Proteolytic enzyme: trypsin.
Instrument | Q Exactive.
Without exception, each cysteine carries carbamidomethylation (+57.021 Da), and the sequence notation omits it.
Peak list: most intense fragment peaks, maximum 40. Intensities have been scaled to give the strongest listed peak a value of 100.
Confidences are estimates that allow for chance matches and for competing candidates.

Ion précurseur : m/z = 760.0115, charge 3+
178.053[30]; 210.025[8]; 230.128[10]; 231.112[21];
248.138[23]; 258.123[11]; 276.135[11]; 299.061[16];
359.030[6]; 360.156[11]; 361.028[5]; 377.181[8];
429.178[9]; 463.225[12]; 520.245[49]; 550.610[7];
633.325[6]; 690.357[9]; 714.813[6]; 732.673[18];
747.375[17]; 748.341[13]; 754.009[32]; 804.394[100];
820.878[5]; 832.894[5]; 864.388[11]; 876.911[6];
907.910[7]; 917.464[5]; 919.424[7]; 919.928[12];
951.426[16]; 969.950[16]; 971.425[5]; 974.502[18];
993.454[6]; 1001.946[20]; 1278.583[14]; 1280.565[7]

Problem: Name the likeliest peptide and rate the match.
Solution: QFTSSSSM[Oxidation]KGSCGIGGGIGGGSSR
Reliability: high, 99%

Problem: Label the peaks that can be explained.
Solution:
804.394 → y10
520.245 → y6
754.009 → prec-H2O(3+)
248.138 → a2
1001.946 → y22(2+)
974.502 → y12
747.375 → y9
951.426 → y21(2+)
969.950 → y22-CH4SO(2+)
1278.583 → y15
919.928 → y21-CH4SO(2+)+i
463.225 → y5
258.123 → b2-H2O
360.156 → b3-NH3
864.388 → y19(2+)
276.135 → b2
690.357 → y8
377.181 → b3
919.424 → y21-CH4SO(2+)
907.910 → y20(2+)
633.325 → y7
820.878 → y18(2+)

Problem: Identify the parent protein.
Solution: Keratin, type I cytoskeletal 14 (KRT14, P02533, Homo sapiens), residues 7 to 30; number of other genes with the same peptide: 1.

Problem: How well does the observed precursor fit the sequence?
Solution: Since the calculated m/z is 760.0111, the error works out to +0.6 ppm.

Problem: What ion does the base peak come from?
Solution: That's y10 at m/z 804.394, in other words the last 10 residues (GGGIGGGSSR), charge 1+.